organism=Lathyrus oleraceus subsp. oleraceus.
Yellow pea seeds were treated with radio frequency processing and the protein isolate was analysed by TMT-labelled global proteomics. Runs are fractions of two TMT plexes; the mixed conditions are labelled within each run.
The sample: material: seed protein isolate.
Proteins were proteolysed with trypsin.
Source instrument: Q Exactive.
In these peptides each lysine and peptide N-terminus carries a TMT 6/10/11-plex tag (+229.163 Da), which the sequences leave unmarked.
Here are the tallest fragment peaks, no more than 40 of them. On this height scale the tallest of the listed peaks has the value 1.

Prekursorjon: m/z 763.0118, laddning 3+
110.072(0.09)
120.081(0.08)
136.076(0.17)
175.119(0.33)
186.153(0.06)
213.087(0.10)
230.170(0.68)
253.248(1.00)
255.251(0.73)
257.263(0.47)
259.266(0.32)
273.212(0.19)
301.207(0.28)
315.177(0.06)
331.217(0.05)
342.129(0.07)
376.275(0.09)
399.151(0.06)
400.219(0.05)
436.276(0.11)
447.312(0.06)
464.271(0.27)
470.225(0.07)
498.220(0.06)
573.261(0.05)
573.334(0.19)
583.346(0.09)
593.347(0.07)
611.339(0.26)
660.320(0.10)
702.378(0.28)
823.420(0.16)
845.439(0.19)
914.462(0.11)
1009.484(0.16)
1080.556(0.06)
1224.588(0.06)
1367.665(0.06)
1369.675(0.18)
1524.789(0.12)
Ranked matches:
- IMYAENGPDFGAASDGDGDR | low, 60%
Measured neutral mass: 2286.014 Da
Interpreted peaks: y1 at 175.12, b10 at 1367.67, Imm-F at 120.08, Imm-Y at 136.08, intact tag at 230.17
Likely interfering peptide: AYFPDEGVLER, charge 2, m/z 762.90; its peaks: b2 at 464.27, y5 at 573.33, b3 at 611.34, y6 at 702.38, b5 at 823.42, y8 at 914.46, b7 at 1009.48, y10 at 1224.59